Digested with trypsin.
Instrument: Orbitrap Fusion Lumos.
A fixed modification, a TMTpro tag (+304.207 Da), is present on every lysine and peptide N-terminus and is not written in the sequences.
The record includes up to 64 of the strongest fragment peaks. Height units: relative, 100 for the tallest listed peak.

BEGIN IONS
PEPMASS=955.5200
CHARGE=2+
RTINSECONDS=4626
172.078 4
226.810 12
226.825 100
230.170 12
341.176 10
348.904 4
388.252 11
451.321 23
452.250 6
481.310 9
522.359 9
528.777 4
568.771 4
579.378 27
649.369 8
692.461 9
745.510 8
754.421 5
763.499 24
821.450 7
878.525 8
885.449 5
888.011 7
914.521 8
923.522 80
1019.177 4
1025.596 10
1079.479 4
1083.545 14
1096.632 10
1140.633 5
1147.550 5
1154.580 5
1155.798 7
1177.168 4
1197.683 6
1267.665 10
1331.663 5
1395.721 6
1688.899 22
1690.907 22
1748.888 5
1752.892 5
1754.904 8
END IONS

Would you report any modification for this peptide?
Affirmative: oxidation on M1.

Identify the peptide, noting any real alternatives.
M[Oxidation]FNTAFDALGAK - almost certain

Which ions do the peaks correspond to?
y1 at 451.321, b1 at 452.250, y2 at 522.359, y3 at 579.378, y4 at 692.461, y5 at 763.499, b5-64 at 821.450, y6 at 878.525, b5 at 885.449, p-64^2 at 923.522, y7 at 1025.596, b7-64 at 1083.545, y8 at 1096.632, b7 at 1147.550, b8-64 at 1154.580, y9 at 1197.683, b9-64 at 1267.665, b9 at 1331.663, b11-64 at 1395.721

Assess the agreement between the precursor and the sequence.
The m/z should be 955.5205 in theory, so the error is -0.5 ppm.